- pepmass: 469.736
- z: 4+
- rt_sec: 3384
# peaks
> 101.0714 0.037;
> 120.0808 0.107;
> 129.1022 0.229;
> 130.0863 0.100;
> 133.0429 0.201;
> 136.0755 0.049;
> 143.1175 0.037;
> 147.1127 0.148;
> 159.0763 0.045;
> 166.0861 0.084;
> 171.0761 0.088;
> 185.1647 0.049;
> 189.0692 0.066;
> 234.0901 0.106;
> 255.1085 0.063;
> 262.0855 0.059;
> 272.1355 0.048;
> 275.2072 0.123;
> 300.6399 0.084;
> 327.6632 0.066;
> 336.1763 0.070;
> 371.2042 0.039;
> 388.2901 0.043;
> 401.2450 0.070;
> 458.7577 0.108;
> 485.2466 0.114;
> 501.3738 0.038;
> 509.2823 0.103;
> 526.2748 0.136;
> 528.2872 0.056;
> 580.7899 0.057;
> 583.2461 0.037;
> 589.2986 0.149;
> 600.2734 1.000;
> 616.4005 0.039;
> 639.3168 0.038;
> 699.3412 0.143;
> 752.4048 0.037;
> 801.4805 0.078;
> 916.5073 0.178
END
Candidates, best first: {"DRVNDVC(cam)TN(deam)GQDLIKK": "very strong"}
Modified residues: carbamidomethylation on C7 and deamidation on N9; Formula: C76H130N24O29S; Bond coverage: 13 of 15; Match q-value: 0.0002; Source protein: Spectrin alpha chain, non-erythrocytic 1 (SPTAN1, Q13813); Residues: 1924-1939; Observed mass: 1874.915 Da
Matched peaks:
m/z 101.0714: imm Q
m/z 129.1022: y1-H2O
m/z 130.0863: y1-NH3
m/z 133.0429: imm C(cam)
m/z 147.1127: y1
m/z 234.0901: C(cam)T-CO internal
m/z 255.1085: b2-NH3
m/z 262.0855: C(cam)T internal
m/z 272.1355: b2
m/z 275.2072: y2
m/z 300.6399: b5++
m/z 371.2042: b3
m/z 388.2901: y3
m/z 401.2450: y7++
m/z 458.7577: y8++
m/z 485.2466: b4
m/z 501.3738: y4
m/z 509.2823: y9++
m/z 580.7899: y10-NH3++
m/z 583.2461: b5-NH3
m/z 589.2986: y10++
m/z 600.2734: b5
m/z 616.4005: y5
m/z 699.3412: b6
m/z 801.4805: y7
m/z 916.5073: y8

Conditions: Organism(s): Homo sapiens. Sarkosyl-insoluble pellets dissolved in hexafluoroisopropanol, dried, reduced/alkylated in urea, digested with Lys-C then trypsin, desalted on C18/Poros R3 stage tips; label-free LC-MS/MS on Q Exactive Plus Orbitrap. Conditions of this sample: material: brain; extract: sarkosyl-insoluble fraction; method: label-free LC-MS/MS, Q Exactive Plus. For digestion, trypsin was used. Ions fragmented via HCD.